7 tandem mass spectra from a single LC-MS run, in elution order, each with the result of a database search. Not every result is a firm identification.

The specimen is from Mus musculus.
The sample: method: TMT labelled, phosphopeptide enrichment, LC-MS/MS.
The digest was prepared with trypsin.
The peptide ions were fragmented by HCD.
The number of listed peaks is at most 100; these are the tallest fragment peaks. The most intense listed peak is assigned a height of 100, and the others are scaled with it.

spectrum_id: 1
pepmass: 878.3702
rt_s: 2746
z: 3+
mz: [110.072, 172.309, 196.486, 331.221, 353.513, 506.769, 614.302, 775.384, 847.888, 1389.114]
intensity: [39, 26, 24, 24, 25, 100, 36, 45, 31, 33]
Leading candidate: [+229.1629]-TQSNDTS[+79.9663]LDSGVDM[+15.9949]NEHQSSR
Confidence: outside chance
Could also be: [+229.1629]-TQSNDTSLDS[+79.9663]GVDM[+15.9949]NEHQSSR, outside chance; [+229.1629]-TQSNDT[+79.9663]SLDSGVDM[+15.9949]NEHQSSR, outside chance
The peaks do not settle the modification site.
Peak identities (first sequence):
imm. H	110.072
b(1)	331.221
y(5)	614.302
b(5)	775.384

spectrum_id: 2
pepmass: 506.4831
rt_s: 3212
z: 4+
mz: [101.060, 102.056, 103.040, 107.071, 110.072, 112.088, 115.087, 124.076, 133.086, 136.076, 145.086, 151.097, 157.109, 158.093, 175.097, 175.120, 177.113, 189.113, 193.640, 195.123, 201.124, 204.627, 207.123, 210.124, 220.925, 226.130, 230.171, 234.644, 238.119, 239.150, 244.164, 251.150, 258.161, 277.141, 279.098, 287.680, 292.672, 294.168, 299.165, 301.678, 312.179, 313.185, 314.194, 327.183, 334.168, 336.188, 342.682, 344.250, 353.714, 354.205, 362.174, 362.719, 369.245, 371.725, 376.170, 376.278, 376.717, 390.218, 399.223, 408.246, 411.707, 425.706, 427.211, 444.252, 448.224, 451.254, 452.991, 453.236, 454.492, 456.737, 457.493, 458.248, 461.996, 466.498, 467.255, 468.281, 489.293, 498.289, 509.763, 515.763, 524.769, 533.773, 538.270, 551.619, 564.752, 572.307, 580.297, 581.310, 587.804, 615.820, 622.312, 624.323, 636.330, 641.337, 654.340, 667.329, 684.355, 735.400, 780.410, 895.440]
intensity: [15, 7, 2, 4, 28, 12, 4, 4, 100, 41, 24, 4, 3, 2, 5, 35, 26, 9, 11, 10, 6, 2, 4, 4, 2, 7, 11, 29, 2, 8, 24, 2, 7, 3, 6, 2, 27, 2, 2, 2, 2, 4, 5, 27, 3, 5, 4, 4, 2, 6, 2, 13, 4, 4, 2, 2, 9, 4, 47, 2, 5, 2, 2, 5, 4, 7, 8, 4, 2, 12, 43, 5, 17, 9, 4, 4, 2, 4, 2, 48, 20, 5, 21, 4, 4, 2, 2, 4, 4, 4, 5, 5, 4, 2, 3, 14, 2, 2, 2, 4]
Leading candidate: [+229.1629]-RES[+79.9663]S[+79.9663]VYDISEHRR
Confidence: secure
Peak identities:
imm. E	102.056
imm. H	110.072
imm. R-NH3	112.088
imm. Y	136.076
y(1)-H2O	157.109
y(1)-NH3	158.093
y(1)	175.120
b(1)++	193.640
y(3)-NH3++	226.130
tag ion	230.171
y(3)++	234.644
b(2)++	258.161
b(3)-H3PO4++	292.672
y(4)++	299.165
y(2)-NH3	314.194
y(5)-NH3++	334.168
y(5)++	342.682
b(4)-H3PO4++	376.170
y(6)-H2O++	390.218
y(6)++	399.223
b(5)-H3PO4++	425.706
y(7)-NH3++	448.224
y(3)-NH3	451.254
y(7)++	456.737
y(3)	468.281
b(2)-NH3	498.289
y(8)++	538.270
b(7)-H3PO4++	564.752
y(4)-NH3	580.297
y(9)++	587.804
y(10)-H3PO4++	622.312
y(5)-NH3	667.329
y(5)	684.355
y(6)-NH3	780.410
y(7)-NH3	895.440

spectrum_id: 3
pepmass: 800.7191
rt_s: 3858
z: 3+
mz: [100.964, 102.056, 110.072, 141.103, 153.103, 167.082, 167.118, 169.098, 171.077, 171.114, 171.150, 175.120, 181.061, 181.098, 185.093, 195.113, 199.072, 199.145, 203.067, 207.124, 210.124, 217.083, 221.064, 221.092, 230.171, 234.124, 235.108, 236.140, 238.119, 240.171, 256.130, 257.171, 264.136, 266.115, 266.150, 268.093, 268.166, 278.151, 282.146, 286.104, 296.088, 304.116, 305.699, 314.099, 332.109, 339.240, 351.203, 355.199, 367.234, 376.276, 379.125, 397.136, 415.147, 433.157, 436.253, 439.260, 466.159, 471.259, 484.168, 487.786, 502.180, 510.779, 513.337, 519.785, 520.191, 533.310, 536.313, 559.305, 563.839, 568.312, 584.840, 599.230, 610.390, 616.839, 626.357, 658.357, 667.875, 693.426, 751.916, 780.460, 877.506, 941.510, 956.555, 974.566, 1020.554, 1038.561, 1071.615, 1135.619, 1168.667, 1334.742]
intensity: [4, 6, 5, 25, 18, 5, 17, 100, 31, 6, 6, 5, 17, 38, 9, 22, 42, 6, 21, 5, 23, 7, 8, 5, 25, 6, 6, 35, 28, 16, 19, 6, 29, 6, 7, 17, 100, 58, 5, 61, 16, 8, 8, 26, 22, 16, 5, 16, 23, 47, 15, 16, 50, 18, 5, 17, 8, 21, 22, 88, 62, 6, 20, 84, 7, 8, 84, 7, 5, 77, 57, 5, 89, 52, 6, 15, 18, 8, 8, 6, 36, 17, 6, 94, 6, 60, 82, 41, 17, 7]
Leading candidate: [+42.0106]-SSDTSPAVVTT[+79.9663]PPPPSM[+15.9949]PHK[+229.1629]
Confidence: probable
Peak identities:
a(1)	102.056
imm. H	110.072
b(2)-H2O	199.072
b(2)	217.083
tag ion	230.171
internal SPA-H2O	238.119
internal SPA	256.130
y(2)++	257.171
internal PPS-H2O	264.136
internal PAV	268.166
internal PPS	282.146
a(3)	304.116
y(3)++	305.699
b(3)-H2O	314.099
b(3)	332.109
internal SPAV	355.199
internal PAVV	367.234
y(1)	376.276
b(4)-H2O	415.147
b(4)	433.157
y(6)-CH4SO++	439.260
y(6)++	471.259
y(7)-CH4SO++	487.786
b(5)-H2O	502.180
y(7)-H2O++	510.779
y(2)	513.337
y(7)++	519.785
b(5)	520.191
y(8)-CH4SO++	536.313
y(8)-H2O++	559.305
y(8)++	568.312
y(9)-CH4SO++	584.840
b(6)-H2O	599.230
y(3)	610.390
y(9)++	616.839
y(10)-H3PO4++	658.357
y(4)-CH4SO	693.426
y(5)-CH4SO	780.460
y(6)-CH4SO	877.506
y(6)	941.510
y(7)-CH4SO	974.566
y(7)-H2O	1020.554
y(7)	1038.561
y(8)-CH4SO	1071.615
y(8)	1135.619
y(9)-CH4SO	1168.667

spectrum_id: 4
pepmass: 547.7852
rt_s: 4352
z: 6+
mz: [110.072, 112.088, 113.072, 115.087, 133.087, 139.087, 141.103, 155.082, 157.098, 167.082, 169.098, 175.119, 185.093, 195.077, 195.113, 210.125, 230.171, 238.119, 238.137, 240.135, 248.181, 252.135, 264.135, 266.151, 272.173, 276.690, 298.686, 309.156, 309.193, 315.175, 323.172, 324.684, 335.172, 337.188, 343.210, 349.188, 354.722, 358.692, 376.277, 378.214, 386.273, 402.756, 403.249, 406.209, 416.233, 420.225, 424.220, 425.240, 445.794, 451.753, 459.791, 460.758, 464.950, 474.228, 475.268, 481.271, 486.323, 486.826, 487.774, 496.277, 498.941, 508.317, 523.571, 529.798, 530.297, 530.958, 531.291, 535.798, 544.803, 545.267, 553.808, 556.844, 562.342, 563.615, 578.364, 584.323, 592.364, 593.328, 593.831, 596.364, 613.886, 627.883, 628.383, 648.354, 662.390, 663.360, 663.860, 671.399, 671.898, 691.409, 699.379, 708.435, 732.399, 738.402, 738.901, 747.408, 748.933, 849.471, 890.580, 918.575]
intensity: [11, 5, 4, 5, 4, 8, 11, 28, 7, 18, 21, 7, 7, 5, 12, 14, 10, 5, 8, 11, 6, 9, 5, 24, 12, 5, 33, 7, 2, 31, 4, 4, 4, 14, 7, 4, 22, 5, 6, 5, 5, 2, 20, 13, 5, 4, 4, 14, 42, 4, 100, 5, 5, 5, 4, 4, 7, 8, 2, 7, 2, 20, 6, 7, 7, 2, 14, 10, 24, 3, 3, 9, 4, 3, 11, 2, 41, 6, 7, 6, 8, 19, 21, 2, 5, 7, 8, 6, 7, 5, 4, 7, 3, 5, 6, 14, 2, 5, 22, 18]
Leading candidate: [+229.1629]-RAPPGPLPPAASPGPPAAS[+79.9663]PPAAPSS[+79.9663]PRAPR
Confidence: uncertain
Could also be: [+229.1629]-RAPPGPLPPAAS[+79.9663]PGPPAASPPAAPSS[+79.9663]PRAPR, uncertain; [+229.1629]-RAPPGPLPPAASPGPPAAS[+79.9663]PPAAPS[+79.9663]SPRAPR, outside chance; [+229.1629]-RAPPGPLPPAAS[+79.9663]PGPPAASPPAAPS[+79.9663]SPRAPR, outside chance
The peaks do not settle the modification site.
Peak identities (first sequence):
imm. R-NH3	112.088
y(1)	175.119
tag ion	230.171
internal PAA	240.135
internal PPG	252.135
internal APP	266.151
y(2)	272.173
y(5)++	298.686
internal APPG	323.172
internal PPAA	337.188
y(3)	343.210
internal PPGP	349.188
b(5)++	354.722
b(1)	386.273
b(6)++	403.249
internal PGPPA	420.225
internal PPAAS	424.220
y(8)-H3PO4++	425.240
b(7)++	459.791
y(9)-H3PO4++	460.758
y(8)++	474.228
y(10)-H3PO4++	496.277
b(8)++	508.317
y(11)-H3PO4++	544.803
y(10)++	545.267
b(9)++	556.844
b(10)++	592.364
y(12)-H3PO4++	593.328
y(12)-H3PO4++ iso1	593.831
y(5)	596.364
b(11)++	627.883
b(11)++ iso1	628.383
b(12)-H2O++	662.390
b(12)++	671.399
b(12)++ iso1	671.898
b(5)-NH3	691.409
b(5)	708.435
y(8)-H3PO4	849.471
a(7)	890.580
b(7)	918.575

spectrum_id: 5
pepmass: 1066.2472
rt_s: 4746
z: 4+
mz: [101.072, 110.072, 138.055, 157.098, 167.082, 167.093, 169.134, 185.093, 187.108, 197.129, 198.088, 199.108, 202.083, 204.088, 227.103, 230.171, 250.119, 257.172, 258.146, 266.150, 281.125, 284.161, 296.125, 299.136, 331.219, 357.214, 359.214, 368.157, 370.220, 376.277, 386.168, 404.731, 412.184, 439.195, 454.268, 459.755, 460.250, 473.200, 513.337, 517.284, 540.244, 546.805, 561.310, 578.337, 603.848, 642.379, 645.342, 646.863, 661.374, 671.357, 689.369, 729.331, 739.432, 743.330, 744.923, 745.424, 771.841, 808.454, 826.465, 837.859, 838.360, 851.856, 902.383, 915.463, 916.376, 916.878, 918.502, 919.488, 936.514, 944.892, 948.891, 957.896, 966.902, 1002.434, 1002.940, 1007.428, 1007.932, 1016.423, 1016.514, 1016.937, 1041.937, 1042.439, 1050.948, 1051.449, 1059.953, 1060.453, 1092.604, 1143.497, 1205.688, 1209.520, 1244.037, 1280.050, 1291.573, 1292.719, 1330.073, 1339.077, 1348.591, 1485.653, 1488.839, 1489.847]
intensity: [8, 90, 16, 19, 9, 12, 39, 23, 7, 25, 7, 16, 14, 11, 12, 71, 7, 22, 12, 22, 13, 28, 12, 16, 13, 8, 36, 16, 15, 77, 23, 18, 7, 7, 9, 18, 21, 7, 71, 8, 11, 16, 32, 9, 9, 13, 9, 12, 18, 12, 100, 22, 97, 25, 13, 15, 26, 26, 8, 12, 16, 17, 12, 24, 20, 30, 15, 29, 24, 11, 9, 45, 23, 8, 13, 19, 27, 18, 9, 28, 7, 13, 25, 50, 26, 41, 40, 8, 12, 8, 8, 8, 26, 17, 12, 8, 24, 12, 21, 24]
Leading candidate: [+229.1629]-ETTQPETC[+57.0215]DGHGC[+57.0215]ETVSPSNSATPVSLGVQS[+79.9663]PEHK[+229.1629]
Confidence: secure
Peak identities:
imm. Q	101.072
imm. H	110.072
internal GV	157.098
internal SP-H2O	167.082
internal PV-CO	169.134
internal SP	185.093
internal VS	187.108
internal PV	197.129
internal TP	199.108
internal SN	202.083
internal PE	227.103
tag ion	230.171
y(2)++	257.172
internal SLG	258.146
internal VSP-H2O	266.150
internal PSN-H2O	281.125
internal VSP	284.161
internal PSN	299.136
a(1)	331.219
internal VSLG	357.214
b(1)	359.214
y(4)++	370.220
y(1)	376.277
internal SPSN	386.168
y(5)-H3PO4++	404.731
internal PVSLG	454.268
y(2)	513.337
y(8)-H3PO4++	546.805
b(3)	561.310
y(3)	642.379
y(10)-H3PO4++	646.863
a(4)	661.374
b(4)-H2O	671.357
b(4)	689.369
y(4)	739.432
b(11)++	743.330
y(12)-H3PO4++	744.923
y(12)-H3PO4++ iso1	745.424
b(12)++	771.841
y(5)-H3PO4	808.454
b(13)++	851.856
b(6)	915.463
b(14)++	916.376
b(14)++ iso1	916.878
y(6)-H3PO4	936.514
b(15)-H2O++	957.896
b(15)++	966.902
b(16)-H2O++	1007.428
b(16)-NH3++	1007.932
b(7)	1016.514
b(17)-H2O++	1050.948
b(17)-NH3++	1051.449
b(17)++	1059.953
b(17)++ iso1	1060.453
y(8)-H3PO4	1092.604
y(9)-H3PO4	1205.688
b(9)	1291.573
y(10)-H3PO4	1292.719
b(23)-NH3++	1330.073
b(10)	1348.591
b(11)	1485.653
y(12)-H3PO4	1488.839
y(12)-H3PO4 iso1	1489.847

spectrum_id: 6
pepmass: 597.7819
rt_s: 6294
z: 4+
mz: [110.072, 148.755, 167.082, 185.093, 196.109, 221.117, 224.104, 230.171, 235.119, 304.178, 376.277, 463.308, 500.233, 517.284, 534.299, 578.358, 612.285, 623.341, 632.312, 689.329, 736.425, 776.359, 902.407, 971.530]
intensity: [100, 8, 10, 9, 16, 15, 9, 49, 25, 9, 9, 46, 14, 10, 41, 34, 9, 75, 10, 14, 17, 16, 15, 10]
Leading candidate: [+229.1629]-GTEDGSGS[+79.9663]PHSPPHLC[+57.0215]SK[+229.1629]
Confidence: probable
Could also be: [+229.1629]-GTEDGSGSPHS[+79.9663]PPHLC[+57.0215]SK[+229.1629], outside chance
The peaks do not settle the modification site.
Peak identities (first sequence):
imm. H	110.072
internal SP-H2O	167.082
internal SP	185.093
tag ion	230.171
internal PH	235.119
y(1)	376.277
y(2)	463.308
b(3)	517.284
y(7)++	534.299
b(11)-H3PO4++	612.285
y(3)	623.341
b(4)	632.312
b(5)	689.329
y(4)	736.425
b(6)	776.359
b(8)-H3PO4	902.407

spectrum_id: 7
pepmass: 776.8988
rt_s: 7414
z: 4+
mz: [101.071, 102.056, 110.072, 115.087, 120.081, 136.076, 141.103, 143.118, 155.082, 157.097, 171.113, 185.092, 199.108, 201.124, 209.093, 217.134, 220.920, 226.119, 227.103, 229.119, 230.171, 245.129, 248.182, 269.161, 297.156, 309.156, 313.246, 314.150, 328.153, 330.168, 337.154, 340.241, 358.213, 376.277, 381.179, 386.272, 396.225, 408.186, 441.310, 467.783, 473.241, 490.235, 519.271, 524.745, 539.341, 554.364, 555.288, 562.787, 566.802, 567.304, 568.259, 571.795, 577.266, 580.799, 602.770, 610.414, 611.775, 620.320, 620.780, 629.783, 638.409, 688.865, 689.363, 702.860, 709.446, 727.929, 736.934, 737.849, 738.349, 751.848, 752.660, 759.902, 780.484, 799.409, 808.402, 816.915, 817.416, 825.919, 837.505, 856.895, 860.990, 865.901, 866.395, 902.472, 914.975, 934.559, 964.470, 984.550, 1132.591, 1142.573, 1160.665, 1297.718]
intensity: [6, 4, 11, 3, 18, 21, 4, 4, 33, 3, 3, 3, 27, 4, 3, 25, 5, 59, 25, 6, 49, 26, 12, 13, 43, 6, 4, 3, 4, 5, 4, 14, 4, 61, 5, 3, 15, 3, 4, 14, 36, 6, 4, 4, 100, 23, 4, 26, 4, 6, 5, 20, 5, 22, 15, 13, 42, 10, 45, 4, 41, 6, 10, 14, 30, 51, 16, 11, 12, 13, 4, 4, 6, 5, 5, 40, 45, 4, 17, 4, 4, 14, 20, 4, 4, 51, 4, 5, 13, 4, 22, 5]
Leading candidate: [+229.1629]-RVSGGSGSSSS[+79.9663]PFLDLTPEPGAAVYK[+229.1629]
Confidence: uncertain
Could also be: [+229.1629]-RVSGGSGSS[+79.9663]SSPFLDLTPEPGAAVYK[+229.1629], outside chance; [+229.1629]-RVSGGSGSSS[+79.9663]SPFLDLTPEPGAAVYK[+229.1629], outside chance; [+229.1629]-RVSGGSGS[+79.9663]SSSPFLDLTPEPGAAVYK[+229.1629], outside chance
The peaks do not settle the modification site.
Peak identities (first sequence):
imm. E	102.056
imm. F	120.081
imm. Y	136.076
internal PGA	226.119
tag ion	230.171
internal PGAA	297.156
internal TPE	328.153
internal DLT	330.168
internal PFL	358.213
y(1)	376.277
internal PEPG	381.179
b(1)	386.272
internal PGAAV	396.225
y(7)++	467.783
internal PFLD	473.241
y(2)	539.341
b(3)-H2O	554.364
b(11)-H3PO4++	580.799
b(11)-H2O++	620.780
b(11)++	629.783
y(3)	638.409
b(13)-H3PO4++	702.860
y(4)	709.446
b(13)++	751.848
y(5)	780.484
b(15)-H3PO4++	816.915
b(15)-H3PO4++ iso1	817.416
y(6)	837.505
b(15)-H2O++	856.895
b(15)++	865.901
b(15)++ iso1	866.395
y(7)	934.559
y(9)	1160.665